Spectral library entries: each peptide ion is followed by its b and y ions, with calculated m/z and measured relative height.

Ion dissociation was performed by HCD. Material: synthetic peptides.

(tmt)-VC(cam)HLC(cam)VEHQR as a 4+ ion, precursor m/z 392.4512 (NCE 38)
175.119;82 y1
220.622;26 y3²⁺
303.178;89 y2
313.668;75 b3²⁺
329.239;91 b1
334.677;3 y5²⁺
370.210;39 b4²⁺
414.693;13 y6²⁺
440.236;75 y3
450.225;30 b5²⁺
489.269;100 b2
569.279;48 y4
626.328;71 b3
668.347;30 y5
739.412;10 b4
828.378;24 y6
941.462;4 y7

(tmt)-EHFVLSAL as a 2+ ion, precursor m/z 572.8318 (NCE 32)
132.102;7 y1
203.139;14 y2
290.171;6 y3
359.213;3 b1
371.708;100 b4²⁺
403.255;3 y4
428.250;44 b5²⁺
471.766;24 b6²⁺
496.272;35 b2
507.285;6 b7²⁺
643.340;37 b3
742.409;39 b4
855.493;13 b5
942.525;4 b6
1013.562;1 b7

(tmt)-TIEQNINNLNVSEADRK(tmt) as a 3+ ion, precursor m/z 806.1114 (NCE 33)
266.692;100 y2²⁺
331.218;29 b1
359.724;21 y4²⁺
376.276;14 y1
444.302;21 b2
532.377;14 y2
573.345;29 b3
630.859;7 y9²⁺
701.403;21 b4
744.902;14 y11²⁺
801.444;14 y12²⁺
815.446;29 b5
858.466;7 y13²⁺
922.495;7 y14²⁺
928.530;14 b6
934.516;14 y6
987.016;7 y15²⁺
1043.558;14 y16²⁺
1147.627;7 y8

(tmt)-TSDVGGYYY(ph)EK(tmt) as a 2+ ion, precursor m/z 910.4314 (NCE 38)
331.218;19 b1
376.276;39 y1
418.250;10 b2
505.318;14 y2
533.277;100 b3
632.345;16 b4
689.367;12 b5
746.388;14 b6
748.348;11 y3
909.452;16 b7
911.411;11 y4
1072.515;10 b8
1074.475;4 y5
1131.496;7 y6
1188.518;13 y7
1287.586;10 y8
1315.545;3 b9
1402.613;2 y9
1444.587;3 b10
1489.645;3 y10

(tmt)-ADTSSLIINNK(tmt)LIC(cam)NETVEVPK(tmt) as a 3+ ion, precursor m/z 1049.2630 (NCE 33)
376.276;30 y1
416.234;10 b2
473.328;100 y2
572.397;10 y3
701.440;10 y4
808.475;20 b11²⁺
865.017;20 b12²⁺
901.556;10 y6
917.514;20 b7
921.559;30 b13²⁺
1001.574;10 y13²⁺
1030.598;10 y7
1058.595;10 y14²⁺
1287.696;20 b19²⁺
1337.230;20 b20²⁺

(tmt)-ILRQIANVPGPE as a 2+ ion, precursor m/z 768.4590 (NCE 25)
245.113;24 y2
302.135;6 y3
343.254;3 b1
399.187;100 y4
456.338;1 b2
498.256;6 y5
519.835;6 b7²⁺
569.369;28 b8²⁺
612.439;1 b3
617.895;9 b9²⁺
646.406;12 b10²⁺
694.932;2 b11²⁺
853.582;2 b5
924.619;2 b6
1038.662;5 b7
1137.731;43 b8
1193.664;1 y11
1291.805;2 b10

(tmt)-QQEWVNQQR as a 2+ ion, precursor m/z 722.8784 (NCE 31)
175.119;72 y1
303.178;9 y2
358.229;94 b1
431.236;8 y3
486.287;38 b2
545.279;26 y4
615.330;82 b3
644.347;12 y5
801.409;68 b4
830.427;75 y6
900.478;100 b5
959.469;40 y7
1014.521;46 b6
1087.528;81 y8
1142.579;30 b7
1270.638;46 b8